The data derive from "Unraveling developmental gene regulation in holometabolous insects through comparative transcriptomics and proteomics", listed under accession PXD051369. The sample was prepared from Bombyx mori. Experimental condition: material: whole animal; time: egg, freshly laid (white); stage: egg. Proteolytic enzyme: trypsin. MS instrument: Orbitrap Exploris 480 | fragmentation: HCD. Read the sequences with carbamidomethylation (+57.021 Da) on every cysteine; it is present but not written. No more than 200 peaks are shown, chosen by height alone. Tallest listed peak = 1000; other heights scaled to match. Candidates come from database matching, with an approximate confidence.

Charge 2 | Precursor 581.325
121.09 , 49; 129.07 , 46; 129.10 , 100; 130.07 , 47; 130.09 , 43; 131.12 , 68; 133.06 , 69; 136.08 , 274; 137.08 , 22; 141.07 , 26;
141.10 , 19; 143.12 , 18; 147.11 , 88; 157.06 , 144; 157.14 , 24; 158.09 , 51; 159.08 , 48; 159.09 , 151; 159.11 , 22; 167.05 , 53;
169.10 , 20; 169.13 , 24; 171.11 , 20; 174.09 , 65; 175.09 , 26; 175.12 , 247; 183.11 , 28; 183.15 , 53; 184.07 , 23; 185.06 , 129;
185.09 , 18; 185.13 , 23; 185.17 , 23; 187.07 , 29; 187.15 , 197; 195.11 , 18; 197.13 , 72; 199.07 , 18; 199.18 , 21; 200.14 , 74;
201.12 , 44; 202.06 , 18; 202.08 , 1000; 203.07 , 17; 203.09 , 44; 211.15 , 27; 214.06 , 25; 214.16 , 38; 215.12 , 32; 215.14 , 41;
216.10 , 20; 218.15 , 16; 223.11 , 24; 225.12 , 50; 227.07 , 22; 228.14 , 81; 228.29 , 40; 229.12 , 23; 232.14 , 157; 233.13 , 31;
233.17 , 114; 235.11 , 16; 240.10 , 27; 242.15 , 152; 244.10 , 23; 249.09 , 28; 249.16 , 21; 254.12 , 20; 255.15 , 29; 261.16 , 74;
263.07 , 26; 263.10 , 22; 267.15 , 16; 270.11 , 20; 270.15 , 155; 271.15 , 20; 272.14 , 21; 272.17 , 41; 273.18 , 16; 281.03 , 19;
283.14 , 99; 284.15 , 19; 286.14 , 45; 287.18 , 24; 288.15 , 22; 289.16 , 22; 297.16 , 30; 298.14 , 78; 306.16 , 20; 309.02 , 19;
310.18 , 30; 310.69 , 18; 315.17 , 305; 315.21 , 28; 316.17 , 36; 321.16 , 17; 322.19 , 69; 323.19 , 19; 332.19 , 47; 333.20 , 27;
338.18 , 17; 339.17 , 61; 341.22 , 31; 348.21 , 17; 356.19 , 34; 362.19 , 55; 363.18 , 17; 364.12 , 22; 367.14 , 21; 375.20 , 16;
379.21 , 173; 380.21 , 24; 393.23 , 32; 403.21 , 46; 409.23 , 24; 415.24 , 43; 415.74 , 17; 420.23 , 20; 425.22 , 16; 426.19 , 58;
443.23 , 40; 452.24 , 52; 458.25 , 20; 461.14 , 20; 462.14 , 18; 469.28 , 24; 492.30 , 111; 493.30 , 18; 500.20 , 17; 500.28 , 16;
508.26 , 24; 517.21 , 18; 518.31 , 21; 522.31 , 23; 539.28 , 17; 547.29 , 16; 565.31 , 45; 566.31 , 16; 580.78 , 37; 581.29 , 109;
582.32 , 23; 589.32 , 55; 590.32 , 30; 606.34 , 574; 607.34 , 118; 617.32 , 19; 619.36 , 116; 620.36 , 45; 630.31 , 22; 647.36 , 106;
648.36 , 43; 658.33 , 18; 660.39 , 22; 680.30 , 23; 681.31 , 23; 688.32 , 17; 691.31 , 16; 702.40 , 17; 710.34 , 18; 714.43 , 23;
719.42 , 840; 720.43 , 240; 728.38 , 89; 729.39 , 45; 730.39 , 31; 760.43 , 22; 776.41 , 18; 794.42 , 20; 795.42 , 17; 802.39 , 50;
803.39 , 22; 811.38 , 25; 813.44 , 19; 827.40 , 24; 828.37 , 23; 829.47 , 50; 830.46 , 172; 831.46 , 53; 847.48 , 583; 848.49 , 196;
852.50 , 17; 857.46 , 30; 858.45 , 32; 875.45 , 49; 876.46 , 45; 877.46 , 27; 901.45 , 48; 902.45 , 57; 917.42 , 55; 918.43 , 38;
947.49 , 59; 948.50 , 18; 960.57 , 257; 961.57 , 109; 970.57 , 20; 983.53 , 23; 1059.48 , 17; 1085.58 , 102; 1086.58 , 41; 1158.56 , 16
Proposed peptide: SNLQINLFGR, 99%
PTMs: none
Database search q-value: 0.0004
Protein: Uncharacterized protein (101738880, A0A8R2R959)
Neutral mass: 1160.635 Da
Peak identities: 175.12 is y1 | 232.14 is y2 | 379.21 is y3 | 492.30 is y4 | 606.34 is y5 | 719.42 is y6 | 847.48 is y7 | 960.57 is y8 | 202.08 is b2 | 315.17 is b3 | 443.23 is b4 | 158.09 is y1-17 | 215.12 is y2-17 | 362.19 is y3-17 | 589.32 is y5-17 | 702.40 is y6-17 | 830.46 is y7-17 | 184.07 is b2-18 | 185.06 is b2-17 | 297.16 is b3-18 | 298.14 is b3-17 | 425.22 is b4-18 | 539.28 is b5-17 | 174.09 is a2 | 287.18 is a3 | 200.14 is NL-28 internal | 214.16 is LQ-28 internal | 228.14 is NL internal | 233.17 is LF-28 internal | 242.15 is LQ internal | 261.16 is LF internal | 341.22 is INL internal | 356.19 is NLQ internal | 375.20 is NLF internal | 469.28 is NLQI internal | 203.09 is b2 isotope | 316.17 is b3 isotope | 380.21 is y3 isotope | 493.30 is y4 isotope | 590.32 is y5-17 isotope | 607.34 is y5 isotope | 720.43 is y6 isotope | 831.46 is y7-17 isotope | 848.49 is y7 isotope | 961.57 is y8 isotope